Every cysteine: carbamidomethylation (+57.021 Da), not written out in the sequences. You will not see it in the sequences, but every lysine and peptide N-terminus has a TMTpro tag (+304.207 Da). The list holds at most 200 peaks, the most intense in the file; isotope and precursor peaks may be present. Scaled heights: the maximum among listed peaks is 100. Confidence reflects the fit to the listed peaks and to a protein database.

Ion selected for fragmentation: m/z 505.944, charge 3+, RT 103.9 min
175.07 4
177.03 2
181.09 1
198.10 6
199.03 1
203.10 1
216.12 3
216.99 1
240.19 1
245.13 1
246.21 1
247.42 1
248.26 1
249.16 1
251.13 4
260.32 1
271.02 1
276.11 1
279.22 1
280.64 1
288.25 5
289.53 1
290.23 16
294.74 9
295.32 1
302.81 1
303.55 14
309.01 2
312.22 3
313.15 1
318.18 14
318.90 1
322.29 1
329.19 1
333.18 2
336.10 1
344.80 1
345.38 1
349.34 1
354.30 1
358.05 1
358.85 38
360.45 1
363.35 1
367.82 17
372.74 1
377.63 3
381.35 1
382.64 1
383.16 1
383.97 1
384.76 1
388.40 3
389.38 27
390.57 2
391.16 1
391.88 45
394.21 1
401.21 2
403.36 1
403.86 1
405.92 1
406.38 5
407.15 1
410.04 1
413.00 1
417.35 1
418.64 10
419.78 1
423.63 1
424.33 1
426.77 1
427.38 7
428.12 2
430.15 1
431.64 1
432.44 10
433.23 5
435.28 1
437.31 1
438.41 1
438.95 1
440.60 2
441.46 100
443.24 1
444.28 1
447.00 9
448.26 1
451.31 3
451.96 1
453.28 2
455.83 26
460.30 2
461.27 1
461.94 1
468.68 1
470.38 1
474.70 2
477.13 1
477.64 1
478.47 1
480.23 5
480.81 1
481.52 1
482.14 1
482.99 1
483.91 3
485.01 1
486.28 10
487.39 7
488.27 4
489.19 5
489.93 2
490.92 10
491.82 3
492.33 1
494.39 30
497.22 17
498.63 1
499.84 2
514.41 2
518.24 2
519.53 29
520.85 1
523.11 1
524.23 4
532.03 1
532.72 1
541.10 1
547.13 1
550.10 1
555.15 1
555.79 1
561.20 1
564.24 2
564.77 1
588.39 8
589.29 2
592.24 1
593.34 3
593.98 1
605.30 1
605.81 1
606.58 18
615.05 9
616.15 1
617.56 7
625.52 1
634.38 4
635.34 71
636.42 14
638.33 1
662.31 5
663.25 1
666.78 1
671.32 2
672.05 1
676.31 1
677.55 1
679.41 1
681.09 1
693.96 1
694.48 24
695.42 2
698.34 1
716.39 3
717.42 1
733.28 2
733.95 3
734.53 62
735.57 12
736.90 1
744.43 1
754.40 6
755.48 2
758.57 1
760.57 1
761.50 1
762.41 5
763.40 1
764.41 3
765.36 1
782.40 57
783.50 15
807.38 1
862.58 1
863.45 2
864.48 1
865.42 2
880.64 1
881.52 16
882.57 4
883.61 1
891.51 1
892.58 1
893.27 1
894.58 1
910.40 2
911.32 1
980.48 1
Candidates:
#1 TLSQFMDTLR, secure
Modified residues: only the fixed ones; Share of listed intensity explained: 58%; Bonds covered: 8 of 9; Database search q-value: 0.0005; Protein match: Retinal-specific phospholipid-transporting ATPase ABCA4 (Abca4, O35600); Observed mass: 1514.810 Da; Stretches of unproven order: M6-D7
Ions assigned: 175.07 y1, 288.25 y2, 318.18 y5²⁺, 367.82 b4²⁺, 389.38 y3, 390.57 y3 iso1, 391.88 y6²⁺, 406.38 b1, 432.44 b5-H2O²⁺, 441.46 b5²⁺, 447.00 y7-H2O²⁺, 455.83 y7²⁺, 486.28 y4-H2O, 519.53 b2, 606.58 b3, 615.05 b8²⁺, 635.34 y5, 636.42 y5 iso1, 734.53 b4, 735.57 b4 iso1, 782.40 y6, 783.50 y6 iso1, 881.52 b5, 882.57 b5 iso1, 910.40 y7, 911.32 y7 iso1

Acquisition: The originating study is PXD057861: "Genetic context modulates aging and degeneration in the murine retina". The sample was taken from Mus musculus. Sample conditions: material: retina; mixed conditions: nine mouse strains at 4, 12 and 18 months, both sexes, plus pooled carrier channel. The sample was digested using trypsin. Fragmentation by CID; spectra measured on Orbitrap Eclipse. Fragment m/z values are accurate only to about 0.5.